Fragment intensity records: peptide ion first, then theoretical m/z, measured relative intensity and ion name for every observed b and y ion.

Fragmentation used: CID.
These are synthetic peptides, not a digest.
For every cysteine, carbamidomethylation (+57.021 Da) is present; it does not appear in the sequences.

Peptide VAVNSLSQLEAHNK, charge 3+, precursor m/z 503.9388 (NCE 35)
147.113 ... 2 (y1)
171.113 ... 53 (b2)
235.130 ... 14 (y4 2+)
261.156 ... 12 (y2)
270.181 ... 14 (b3)
356.193 ... 10 (y6 2+)
384.224 ... 12 (b4)
398.215 ... 7 (y3)
420.222 ... 4 (y7 2+)
463.738 ... 31 (y8 2+)
469.252 ... 28 (y4)
471.256 ... 23 (b5)
520.280 ... 25 (y9 2+)
563.796 ... 65 (y10 2+)
584.340 ... 11 (b6)
598.294 ... 12 (y5)
620.818 ... 154 (y11 2+)
625.330 ... 10 (b12 2+)
670.352 ... 999 (y12 2+)
671.372 ... 142 (b7)
682.352 ... 14 (b13 2+)
705.870 ... 322 (y13 2+)
711.378 ... 11 (y6)
799.431 ... 5 (b8)
839.437 ... 7 (y7)
912.515 ... 1 (b9)
926.469 ... 10 (y8)
1039.553 ... 1 (y9)
1041.557 ... 1 (b10)
1112.595 ... 1 (b11)
1126.585 ... 1 (y10)

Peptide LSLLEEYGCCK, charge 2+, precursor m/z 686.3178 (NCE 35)
201.123 ... 18 (b2)
307.143 ... 115 (y2)
314.207 ... 133 (b3)
344.133 ... 1 (y5 2+)
408.654 ... 17 (y6 2+)
427.292 ... 132 (b4)
467.174 ... 225 (y3)
473.176 ... 10 (y7 2+)
524.196 ... 623 (y4)
529.718 ... 36 (y8 2+)
556.334 ... 122 (b5)
586.260 ... 331 (y9 2+)
629.776 ... 69 (y10 2+)
816.302 ... 613 (y6)
848.440 ... 177 (b7)
905.461 ... 96 (b8)
945.344 ... 999 (y7)
1058.428 ... 350 (y8)
1065.492 ... 55 (b9)
1171.512 ... 116 (y9)
1225.523 ... 64 (b10)
1258.544 ... 24 (y10)

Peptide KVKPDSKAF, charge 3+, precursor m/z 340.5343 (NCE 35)
166.086 ... 223 (y1)
178.636 ... 1 (b3 2+)
183.113 ... 66 (y3 2+)
226.629 ... 8 (y4 2+)
227.163 ... 10 (b4 2+)
228.171 ... 140 (b2)
237.123 ... 59 (y2)
284.142 ... 2 (y5 2+)
284.676 ... 95 (b5 2+)
328.192 ... 7 (b6 2+)
332.669 ... 82 (y6 2+)
356.266 ... 26 (b3)
365.218 ... 12 (y3)
392.240 ... 83 (b7 2+)
396.716 ... 129 (y7 2+)
446.250 ... 999 (y8 2+)
452.250 ... 176 (y4)
453.318 ... 41 (b4)
567.277 ... 15 (y5)
568.345 ... 22 (b5)
655.377 ... 20 (b6)
664.330 ... 266 (y6)

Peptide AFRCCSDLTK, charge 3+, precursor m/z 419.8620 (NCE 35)
147.113 ... 22 (y1)
181.126 ... 2 (y3 2+)
188.111 ... 11 (b3 2+)
219.113 ... 87 (b2)
238.639 ... 5 (y4 2+)
248.160 ... 28 (y2)
268.126 ... 25 (b4 2+)
282.155 ... 10 (y5 2+)
348.141 ... 79 (b5 2+)
361.245 ... 114 (y3)
362.171 ... 43 (y6 2+)
375.214 ... 43 (b3)
391.657 ... 81 (b6 2+)
442.186 ... 42 (y7 2+)
449.171 ... 101 (b7 2+)
476.271 ... 147 (y4)
505.713 ... 43 (b8 2+)
520.237 ... 999 (y8 2+)
535.245 ... 19 (b4)
556.237 ... 38 (b9 2+)
563.304 ... 169 (y5)
593.771 ... 404 (y9 2+)
695.275 ... 10 (b5)
723.334 ... 17 (y6)
782.307 ... 3 (b6)
883.365 ... 5 (y7)
897.334 ... 6 (b7)
1010.418 ... 2 (b8)

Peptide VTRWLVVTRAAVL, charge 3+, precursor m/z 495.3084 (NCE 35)
179.116 ... 1 (b3 2+)
201.123 ... 8 (b2)
231.170 ... 116 (y2)
265.176 ... 2 (y5 2+)
272.156 ... 2 (b4 2+)
302.207 ... 7 (y3)
315.700 ... 11 (y6 2+)
328.698 ... 47 (b5 2+)
357.224 ... 9 (b3)
365.235 ... 100 (y7 2+)
373.245 ... 22 (y4)
378.232 ... 228 (b6 2+)
414.769 ... 39 (y8 2+)
427.766 ... 80 (b7 2+)
471.311 ... 21 (y9 2+)
478.290 ... 71 (b8 2+)
529.346 ... 31 (y5)
543.304 ... 10 (b4)
556.340 ... 75 (b9 2+)
564.350 ... 3 (y10 2+)
591.859 ... 75 (b10 2+)
627.378 ... 539 (b11 2+)
630.393 ... 135 (y6)
642.401 ... 24 (y11 2+)
656.388 ... 61 (b5)
676.912 ... 999 (b12 2+)
692.925 ... 14 (y12 2+)
729.462 ... 219 (y7)
755.456 ... 88 (b6)
828.530 ... 20 (y8)
854.525 ... 6 (b7)
941.614 ... 1 (y9)

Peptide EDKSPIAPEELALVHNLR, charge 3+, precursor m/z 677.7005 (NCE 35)
230.606 ... 3 (b4 2+)
245.077 ... 19 (b2)
270.156 ... 39 (y4 2+)
279.132 ... 4 (b5 2+)
288.203 ... 19 (y2)
319.690 ... 47 (y5 2+)
371.193 ... 8 (b7 2+)
373.172 ... 44 (b3)
376.232 ... 41 (y6 2+)
402.246 ... 71 (y3)
411.751 ... 27 (y7 2+)
460.204 ... 56 (b4)
468.293 ... 34 (y8 2+)
484.240 ... 24 (b9 2+)
532.814 ... 31 (y9 2+)
539.305 ... 240 (y4)
557.257 ... 29 (b5)
597.336 ... 47 (y10 2+)
605.304 ... 29 (b11 2+)
638.373 ... 193 (y5)
640.822 ... 83 (b12 2+)
645.862 ... 244 (y11 2+)
670.341 ... 38 (b6)
681.380 ... 69 (y12 2+)
697.364 ... 11 (b13 2+)
737.922 ... 58 (y13 2+)
741.378 ... 27 (b7)
751.457 ... 132 (y6)
786.449 ... 999 (y14 2+)
815.428 ... 26 (b15 2+)
822.494 ... 127 (y7)
829.965 ... 479 (y15 2+)
838.430 ... 29 (b8)
872.449 ... 30 (b16 2+)
894.012 ... 17 (y16 2+)
935.578 ... 38 (y8)
951.526 ... 32 (y17 2+)
967.473 ... 14 (b9)
1064.621 ... 12 (y9)
1096.516 ... 17 (b10)
1193.664 ... 10 (y10)
1209.600 ... 25 (b11)
1280.637 ... 7 (b12)
1290.716 ... 19 (y11)
1361.754 ... 1 (y12)
1393.721 ... 6 (b13)
1474.838 ... 10 (y13)

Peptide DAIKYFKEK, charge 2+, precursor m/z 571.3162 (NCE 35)
187.071 ... 86 (b2)
276.155 ... 136 (y2)
276.163 ... 136 (y4 2+)
300.155 ... 113 (b3)
404.250 ... 101 (y3)
421.742 ... 192 (y6 2+)
428.250 ... 36 (b4)
478.284 ... 395 (y7 2+)
498.263 ... 85 (b8 2+)
513.803 ... 802 (y8 2+)
551.319 ... 281 (y4)
591.314 ... 146 (b5)
714.382 ... 999 (y5)
738.382 ... 151 (b6)
842.477 ... 596 (y6)
866.477 ... 128 (b7)
955.561 ... 58 (y7)
995.520 ... 219 (b8)

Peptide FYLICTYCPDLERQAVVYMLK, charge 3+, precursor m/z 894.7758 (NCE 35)
311.139 ... 446 (b2)
327.188 ... 40 (y5 2+)
391.237 ... 43 (y3)
412.241 ... 28 (y7 2+)
424.223 ... 535 (b3)
476.270 ... 37 (y8 2+)
537.307 ... 189 (b4)
554.301 ... 90 (y4)
554.321 ... 90 (y9 2+)
618.842 ... 49 (y10 2+)
653.369 ... 117 (y5)
675.384 ... 196 (y11 2+)
697.338 ... 107 (b5)
732.898 ... 59 (y12 2+)
752.438 ... 96 (y6)
781.424 ... 399 (y13 2+)
823.475 ... 189 (y7)
861.439 ... 664 (y14 2+)
930.426 ... 121 (b14 2+)
942.971 ... 398 (y15 2+)
951.533 ... 75 (y8)
961.449 ... 157 (b7)
965.945 ... 32 (b15 2+)
993.495 ... 999 (y16 2+)
1015.479 ... 62 (b16 2+)
1065.013 ... 163 (b17 2+)
1107.634 ... 55 (y9)
1121.479 ... 189 (b8)
1146.545 ... 98 (b18 2+)
1212.065 ... 52 (b19 2+)
1218.532 ... 6 (b9)
1236.677 ... 43 (y10)
1333.559 ... 45 (b10)
1349.761 ... 61 (y11)
1446.643 ... 7 (b11)
1464.788 ... 40 (y12)
1561.841 ... 50 (y13)